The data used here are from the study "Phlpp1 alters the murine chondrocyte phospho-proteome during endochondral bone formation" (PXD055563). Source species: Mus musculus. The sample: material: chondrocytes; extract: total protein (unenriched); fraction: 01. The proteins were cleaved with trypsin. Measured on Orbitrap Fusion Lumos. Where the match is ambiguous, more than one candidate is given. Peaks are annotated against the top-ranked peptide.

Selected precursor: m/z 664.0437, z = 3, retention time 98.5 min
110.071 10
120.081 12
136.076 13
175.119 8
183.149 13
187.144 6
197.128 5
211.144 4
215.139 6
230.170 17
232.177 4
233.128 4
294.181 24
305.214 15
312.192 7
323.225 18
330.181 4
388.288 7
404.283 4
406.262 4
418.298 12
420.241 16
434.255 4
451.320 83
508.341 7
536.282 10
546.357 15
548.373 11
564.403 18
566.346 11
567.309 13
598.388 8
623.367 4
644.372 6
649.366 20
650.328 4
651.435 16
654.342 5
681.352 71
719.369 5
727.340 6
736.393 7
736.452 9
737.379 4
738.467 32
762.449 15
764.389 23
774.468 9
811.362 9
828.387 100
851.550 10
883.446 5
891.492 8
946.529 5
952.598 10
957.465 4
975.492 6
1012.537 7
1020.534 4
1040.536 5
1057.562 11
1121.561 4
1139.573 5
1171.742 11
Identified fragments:
immonium F: 120.081
internal PL-CO: 183.149
internal LT-CO: 187.144
internal LT-H2O: 197.128
internal PL: 211.144
internal LT: 215.139
internal PLT-H2O: 294.181
whole tag: 305.214
internal PLT: 312.192
b1: 420.241
y1: 451.320
y2: 564.403
b2: 567.309
y3: 651.435
b3: 681.352
y4: 738.467
b4-CH4SO: 764.389
b4-NH3: 811.362
b4: 828.387
y5: 851.550
y6: 952.598
b7-H2O: 1121.561
b7: 1139.573
Peptide: (+304.21)-DFNM(+15.99)PLTISSLK(+304.21)
Certainty: 0.99
Modified residues: a TMTpro tag on the N-terminus, oxidation on M4 and a TMTpro tag on K12
Elemental formula: C77[13C]14H150N16[15N]4O26S
Calculated mass: 1989.1102 Da
Explained intensity: 60%
Backbone bonds with an ion: 10 of 11
Protein: PDZ and LIM domain protein 5 (Pdlim5, Q8CI51)
Measured neutral mass: 1989.109 Da